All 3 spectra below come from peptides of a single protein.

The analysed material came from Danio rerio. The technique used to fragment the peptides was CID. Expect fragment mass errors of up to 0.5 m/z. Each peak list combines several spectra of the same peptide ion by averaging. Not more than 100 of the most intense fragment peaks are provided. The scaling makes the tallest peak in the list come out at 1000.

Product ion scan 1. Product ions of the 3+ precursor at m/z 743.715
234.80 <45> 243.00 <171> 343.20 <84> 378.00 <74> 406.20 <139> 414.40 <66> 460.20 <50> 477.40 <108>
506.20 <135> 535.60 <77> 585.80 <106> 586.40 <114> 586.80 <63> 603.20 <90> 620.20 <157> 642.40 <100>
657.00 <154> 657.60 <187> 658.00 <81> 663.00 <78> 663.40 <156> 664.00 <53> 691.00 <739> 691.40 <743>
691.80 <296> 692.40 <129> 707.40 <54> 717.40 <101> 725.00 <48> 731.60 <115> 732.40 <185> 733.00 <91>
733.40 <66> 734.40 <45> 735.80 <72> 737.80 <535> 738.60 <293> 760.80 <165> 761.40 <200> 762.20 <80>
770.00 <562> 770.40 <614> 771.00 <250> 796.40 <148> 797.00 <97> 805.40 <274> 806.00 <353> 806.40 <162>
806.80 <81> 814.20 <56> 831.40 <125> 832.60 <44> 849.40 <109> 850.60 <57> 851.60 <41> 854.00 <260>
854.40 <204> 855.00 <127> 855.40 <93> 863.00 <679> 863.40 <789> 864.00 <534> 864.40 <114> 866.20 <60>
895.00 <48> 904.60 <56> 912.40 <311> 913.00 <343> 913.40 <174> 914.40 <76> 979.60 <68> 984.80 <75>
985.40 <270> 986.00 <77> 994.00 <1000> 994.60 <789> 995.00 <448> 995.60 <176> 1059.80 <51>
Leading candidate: IEYVDAGTPITNQHYIAAPR
Assignment confidence: secure
Explained peaks: y3+ (343.20), y10++ (585.80), y11++ (642.40), y12++ (691.00), y14++ (770.00), y15++ (805.40), y16++ (863.40), y17++ (912.40), y18++ (994.00), b2+ (243.00), b3+ (406.20), b5+ (620.20), b6+ (691.40), b8+ (849.40), b18++ (979.60), b8-H2O+ (831.40), y18+++ or a6+ (663.40), prec-H2O+++ (737.80), b8-H2O+ 13C (832.60), b8+ 13C (850.60)

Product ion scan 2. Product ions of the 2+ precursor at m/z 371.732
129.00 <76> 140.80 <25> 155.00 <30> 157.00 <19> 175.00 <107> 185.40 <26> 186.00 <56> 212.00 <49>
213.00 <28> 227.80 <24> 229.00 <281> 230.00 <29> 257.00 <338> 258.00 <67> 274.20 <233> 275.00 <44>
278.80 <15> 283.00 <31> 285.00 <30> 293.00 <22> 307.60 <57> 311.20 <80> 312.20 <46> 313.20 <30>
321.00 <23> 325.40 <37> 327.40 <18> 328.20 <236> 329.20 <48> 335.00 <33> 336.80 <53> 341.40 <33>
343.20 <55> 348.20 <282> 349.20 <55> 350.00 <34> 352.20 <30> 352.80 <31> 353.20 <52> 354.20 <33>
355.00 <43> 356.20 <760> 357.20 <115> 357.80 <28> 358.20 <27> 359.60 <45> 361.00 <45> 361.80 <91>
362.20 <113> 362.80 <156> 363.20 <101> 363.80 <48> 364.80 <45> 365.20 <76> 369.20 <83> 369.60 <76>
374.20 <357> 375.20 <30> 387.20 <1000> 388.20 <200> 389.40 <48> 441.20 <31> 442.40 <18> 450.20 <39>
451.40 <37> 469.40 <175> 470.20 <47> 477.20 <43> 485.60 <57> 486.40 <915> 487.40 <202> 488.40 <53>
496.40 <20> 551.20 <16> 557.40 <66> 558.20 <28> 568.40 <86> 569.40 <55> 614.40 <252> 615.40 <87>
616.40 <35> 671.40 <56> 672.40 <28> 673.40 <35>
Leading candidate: AGGAVLVR
Assignment confidence: secure
Explained peaks: y1+ (175.00), y2+ (274.20), y3+ (387.20), y4+ (486.40), y5+ (557.40), y6+ (614.40), y7+ (671.40), b2+ (129.00), b3+ (186.00), b4+ (257.00), b5+ (356.20), b7+ (568.40), y3-H2O+ (369.20), b6+ or y4-NH3+ (469.40), prec-H2O++ (362.80), b5+ 13C (357.20), y3+ 13C (388.20), y4+ 13C (487.40), y6+ 13C (615.40), y7+ 13C (672.40)

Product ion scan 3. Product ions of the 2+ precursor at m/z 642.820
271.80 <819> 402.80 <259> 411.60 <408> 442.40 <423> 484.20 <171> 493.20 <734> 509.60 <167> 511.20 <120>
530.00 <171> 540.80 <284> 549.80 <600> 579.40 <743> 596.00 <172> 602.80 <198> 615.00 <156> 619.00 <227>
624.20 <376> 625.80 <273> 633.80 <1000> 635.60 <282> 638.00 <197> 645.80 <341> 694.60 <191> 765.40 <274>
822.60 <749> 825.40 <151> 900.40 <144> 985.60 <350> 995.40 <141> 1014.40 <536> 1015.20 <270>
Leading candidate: GEIYGADHGIPR
Assignment confidence: secure
Explained peaks: y4+ (442.40), y5+ (579.40), y6+ (694.60), y7+ (765.40), y8+ (822.60), y9+ (985.60), y9++ (493.20), y10++ (549.80), b9+ (900.40), y8-H2O++ (402.80), b8-H2O+ (825.40), prec-H2O++ (633.80)

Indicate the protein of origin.
All-trans-retinol 13,14-reductase (retsat, Q5BLE8).

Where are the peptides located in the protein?
AGGAVLVR (305-312), IEYVDAGTPITNQHYIAAPR (507-526), GEIYGADHGIPR (527-538).

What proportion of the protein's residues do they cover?
Together they cover 40 out of 607 residues (7%).